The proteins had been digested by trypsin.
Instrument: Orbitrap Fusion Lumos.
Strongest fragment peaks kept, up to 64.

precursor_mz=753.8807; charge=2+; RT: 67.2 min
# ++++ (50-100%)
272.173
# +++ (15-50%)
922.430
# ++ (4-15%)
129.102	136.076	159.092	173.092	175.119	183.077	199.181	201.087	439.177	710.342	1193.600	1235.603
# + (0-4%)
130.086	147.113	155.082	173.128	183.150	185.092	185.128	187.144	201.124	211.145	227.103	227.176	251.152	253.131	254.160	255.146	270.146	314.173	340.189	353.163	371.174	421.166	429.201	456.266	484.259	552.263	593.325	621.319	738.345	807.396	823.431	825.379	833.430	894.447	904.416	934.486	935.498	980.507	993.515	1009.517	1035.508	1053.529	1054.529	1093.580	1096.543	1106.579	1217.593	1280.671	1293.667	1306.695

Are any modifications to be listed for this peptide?
No.

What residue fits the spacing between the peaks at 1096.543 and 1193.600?
The two peaks differ by 97.057; this matches proline (P), residue mass 97.053.

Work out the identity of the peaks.
y1 +R at 175.119 | y2 +P at 272.173 | y5 +HWD at 710.342 | y6 +L at 823.431 | y7 +W at 1009.517 | y8 +S at 1096.543 | y9 +P at 1193.600 | y10 +L at 1306.695 | b2 +EA at 201.087 | b3 +L at 314.173 | b8 at 934.486 | b10 +WD at 1235.603 | y2-NH3 at 255.146 | b2-H2O at 183.077 | b10-H2O at 1217.593 | a2 at 173.092 | LP-CO internal at 183.150 | PS internal at 185.092 | AL internal at 185.128 | LP internal at 211.145 | LH internal at 251.152 | PSW-H2O internal at 353.163 | PSW internal at 371.174 | HWD internal at 439.177 | LPSW internal at 484.259 | LHWD internal at 552.263 | PSWLH internal at 621.319 | PSWLHW internal at 807.396 | W immonium at 159.092

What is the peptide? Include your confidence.
1. EALPSWLHWDPR 0.99